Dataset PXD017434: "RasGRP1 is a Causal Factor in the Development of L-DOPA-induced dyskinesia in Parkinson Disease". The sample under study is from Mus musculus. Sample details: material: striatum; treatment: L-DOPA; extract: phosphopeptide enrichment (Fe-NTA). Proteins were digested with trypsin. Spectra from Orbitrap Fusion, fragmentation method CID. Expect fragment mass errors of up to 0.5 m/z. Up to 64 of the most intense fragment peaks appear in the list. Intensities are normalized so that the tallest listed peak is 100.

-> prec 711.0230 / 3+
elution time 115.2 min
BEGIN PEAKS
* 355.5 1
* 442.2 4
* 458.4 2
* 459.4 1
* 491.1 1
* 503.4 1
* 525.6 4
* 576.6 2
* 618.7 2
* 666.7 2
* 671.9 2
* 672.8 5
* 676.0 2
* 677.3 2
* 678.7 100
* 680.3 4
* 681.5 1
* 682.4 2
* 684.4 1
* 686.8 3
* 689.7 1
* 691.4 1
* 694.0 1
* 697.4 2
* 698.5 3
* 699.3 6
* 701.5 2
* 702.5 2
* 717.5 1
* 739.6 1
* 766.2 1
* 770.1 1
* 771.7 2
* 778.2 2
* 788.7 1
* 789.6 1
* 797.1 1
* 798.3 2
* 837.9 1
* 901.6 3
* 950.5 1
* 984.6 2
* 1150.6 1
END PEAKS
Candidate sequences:
1. [+229.1629]-RPLLSSPS[+79.9663]WGGPEPEGR (70%)
2. [+229.1629]-RPLLSS[+79.9663]PSWGGPEPEGR (25%)
Too few site-determining ions to place the modification firmly.
Protein: Arf-GAP with GTPase, ANK repeat and PH domain-containing protein 2 (Agap2, Q3UHD9)
Annotated peaks, assuming the first: 525.6 (b8-H3PO4 2+), 678.7 (precursor-H3PO4 3+), 798.3 (y8), 901.6 (b15-H3PO4 2+)